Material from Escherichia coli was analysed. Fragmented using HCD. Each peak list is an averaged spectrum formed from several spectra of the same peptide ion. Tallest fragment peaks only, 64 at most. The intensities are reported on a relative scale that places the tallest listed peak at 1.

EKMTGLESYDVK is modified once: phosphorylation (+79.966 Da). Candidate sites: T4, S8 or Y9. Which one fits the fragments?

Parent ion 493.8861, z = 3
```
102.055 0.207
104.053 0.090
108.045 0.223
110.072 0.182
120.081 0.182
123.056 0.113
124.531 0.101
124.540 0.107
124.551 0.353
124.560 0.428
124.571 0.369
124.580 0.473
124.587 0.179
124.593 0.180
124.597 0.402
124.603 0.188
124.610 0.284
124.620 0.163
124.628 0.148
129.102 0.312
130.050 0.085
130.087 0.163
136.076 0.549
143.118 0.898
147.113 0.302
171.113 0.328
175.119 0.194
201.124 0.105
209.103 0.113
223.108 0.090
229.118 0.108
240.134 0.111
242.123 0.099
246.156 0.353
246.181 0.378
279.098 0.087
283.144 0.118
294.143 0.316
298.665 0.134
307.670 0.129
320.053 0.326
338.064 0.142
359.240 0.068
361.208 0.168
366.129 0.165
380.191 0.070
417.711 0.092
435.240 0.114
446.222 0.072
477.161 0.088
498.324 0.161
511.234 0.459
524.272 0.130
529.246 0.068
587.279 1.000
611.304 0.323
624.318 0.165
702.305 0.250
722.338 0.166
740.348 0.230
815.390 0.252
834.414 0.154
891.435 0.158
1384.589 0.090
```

Supporting ion data: y5 at 611.304 and y6 at 740.348. Fit: T4, not S8. Agreement with y4 at 524.272, y5 at 611.304 and y6 at 740.348 is found for T4 but not for Y9. Position of the modification: T4. Written out: EKMT[Phospho]GLESYDVK.

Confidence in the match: 99%
Matched peaks: 102.055 a1, 104.053 imm M, 129.102 y1-H2O, 130.087 y1-NH3, 136.076 imm Y, 147.113 y1, 240.134 b2-H2O, 246.181 y2, 361.208 y3, 366.129 int. SYD, 511.234 b9-H3PO4^2, 524.272 y4, 529.246 b5-H3PO4, 611.304 y5, 722.338 y6-H2O, 740.348 y6